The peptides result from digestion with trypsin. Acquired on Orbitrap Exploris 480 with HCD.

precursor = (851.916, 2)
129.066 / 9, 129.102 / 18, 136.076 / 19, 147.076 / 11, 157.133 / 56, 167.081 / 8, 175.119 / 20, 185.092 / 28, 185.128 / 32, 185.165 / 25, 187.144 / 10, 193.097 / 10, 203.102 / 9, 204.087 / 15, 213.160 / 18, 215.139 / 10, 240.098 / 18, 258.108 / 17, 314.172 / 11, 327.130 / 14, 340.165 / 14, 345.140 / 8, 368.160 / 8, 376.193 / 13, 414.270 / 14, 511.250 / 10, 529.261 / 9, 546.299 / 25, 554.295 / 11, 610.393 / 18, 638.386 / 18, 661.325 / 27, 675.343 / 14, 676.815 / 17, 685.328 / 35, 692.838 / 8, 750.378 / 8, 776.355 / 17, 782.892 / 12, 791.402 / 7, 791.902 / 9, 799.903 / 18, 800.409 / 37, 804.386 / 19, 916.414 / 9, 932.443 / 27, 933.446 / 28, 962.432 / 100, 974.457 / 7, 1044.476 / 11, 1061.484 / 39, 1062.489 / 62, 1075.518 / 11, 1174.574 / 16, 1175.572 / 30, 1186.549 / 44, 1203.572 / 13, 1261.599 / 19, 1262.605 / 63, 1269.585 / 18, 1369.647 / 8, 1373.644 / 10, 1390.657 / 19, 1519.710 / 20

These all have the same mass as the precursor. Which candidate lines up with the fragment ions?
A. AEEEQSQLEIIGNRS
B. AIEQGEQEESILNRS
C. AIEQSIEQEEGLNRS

C, i.e. AIEQSIEQEEGLNRS.

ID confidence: 0.99
Fragment annotation: a2 (157.133); y9 (1061.484); b2 (185.128); y8 isotope (933.446); y8 (932.443); y5 (546.299); y11 (1261.599); y7 (804.386); y10 (1174.574); y6 (675.343); internal EQS-H2O (327.130); y3 (376.193); b3 (314.172); b5-H2O (511.250); b5 (529.261); internal EQS (345.140)